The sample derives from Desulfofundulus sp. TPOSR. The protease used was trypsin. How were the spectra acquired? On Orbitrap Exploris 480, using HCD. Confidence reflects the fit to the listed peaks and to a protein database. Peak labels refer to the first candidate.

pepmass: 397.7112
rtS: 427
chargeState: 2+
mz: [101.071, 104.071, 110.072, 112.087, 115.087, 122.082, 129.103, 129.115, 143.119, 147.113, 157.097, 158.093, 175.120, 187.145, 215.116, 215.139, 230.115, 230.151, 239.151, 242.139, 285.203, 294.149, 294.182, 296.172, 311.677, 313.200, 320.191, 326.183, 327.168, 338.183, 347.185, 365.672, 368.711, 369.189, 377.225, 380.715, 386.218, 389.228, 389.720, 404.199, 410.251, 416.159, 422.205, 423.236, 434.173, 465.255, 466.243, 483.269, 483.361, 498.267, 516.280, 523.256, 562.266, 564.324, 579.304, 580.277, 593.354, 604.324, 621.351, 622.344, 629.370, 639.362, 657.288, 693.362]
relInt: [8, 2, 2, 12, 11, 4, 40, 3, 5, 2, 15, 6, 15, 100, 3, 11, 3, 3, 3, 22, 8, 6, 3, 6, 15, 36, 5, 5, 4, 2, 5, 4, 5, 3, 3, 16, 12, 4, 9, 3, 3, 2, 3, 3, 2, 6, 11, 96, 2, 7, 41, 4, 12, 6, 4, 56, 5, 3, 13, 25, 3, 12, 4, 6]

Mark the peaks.
101.071	imm(Q)
129.103	y(1)-H2O
147.113	y(1)
187.145	a(2)
215.139	b(2)
230.151	y(2)-CH4SO
294.149	y(2)
338.183	y(6)-H2O++
347.185	y(6)++
404.199	y(3)-H2O
422.205	y(3)
434.173	int GTQM[+15.9949]
516.280	y(5)-CH4SO
523.256	y(4)
562.266	y(5)-H2O
580.277	y(5)
693.362	y(6)

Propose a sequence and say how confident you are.
TLGTQM[+15.9949]K
How sure: 0.99
Runners-up: none

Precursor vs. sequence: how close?
The m/z should be 397.7075 in theory, so the error is +9.4 ppm.